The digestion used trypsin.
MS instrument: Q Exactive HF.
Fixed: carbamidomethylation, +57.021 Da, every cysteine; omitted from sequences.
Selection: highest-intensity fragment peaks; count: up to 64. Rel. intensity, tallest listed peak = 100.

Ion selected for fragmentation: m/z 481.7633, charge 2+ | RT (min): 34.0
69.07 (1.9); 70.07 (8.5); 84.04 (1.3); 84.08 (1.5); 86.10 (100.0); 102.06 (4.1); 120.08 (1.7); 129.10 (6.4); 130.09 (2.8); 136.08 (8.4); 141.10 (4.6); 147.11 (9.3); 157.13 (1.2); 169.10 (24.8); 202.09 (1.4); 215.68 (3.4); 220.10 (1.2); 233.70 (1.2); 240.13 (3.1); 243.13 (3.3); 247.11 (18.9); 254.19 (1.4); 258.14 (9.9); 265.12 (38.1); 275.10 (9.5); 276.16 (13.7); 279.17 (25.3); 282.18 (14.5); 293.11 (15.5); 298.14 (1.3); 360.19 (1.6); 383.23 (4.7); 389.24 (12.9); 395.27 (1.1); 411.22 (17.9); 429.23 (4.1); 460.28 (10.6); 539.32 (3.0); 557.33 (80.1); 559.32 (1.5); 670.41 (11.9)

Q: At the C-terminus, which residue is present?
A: K (lysine).

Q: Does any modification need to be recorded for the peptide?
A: No, nothing to report.

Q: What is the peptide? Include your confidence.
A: EYIPAIEK (99%)

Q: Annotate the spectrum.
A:
y1+: 147.11
y2+: 276.16
y3+: 389.24
y4+: 460.28
y5+: 557.33
y5++: 279.17
y6+: 670.41
b2+: 293.11
y1-H2O+: 129.10
y1-NH3+: 130.09
y2-H2O+: 258.14
y5-H2O+: 539.32
b2-H2O+: 275.10
a1+: 102.06
a2+: 265.12
int PA-CO: 141.10
int PA: 169.10
int IE: 243.13
int IPA: 282.18
int IPAI: 395.27
int PAIE: 411.22
immonium P: 70.07
immonium E-H2O: 84.04
immonium K-NH3: 84.08
immonium L/I: 86.10
immonium Y: 136.08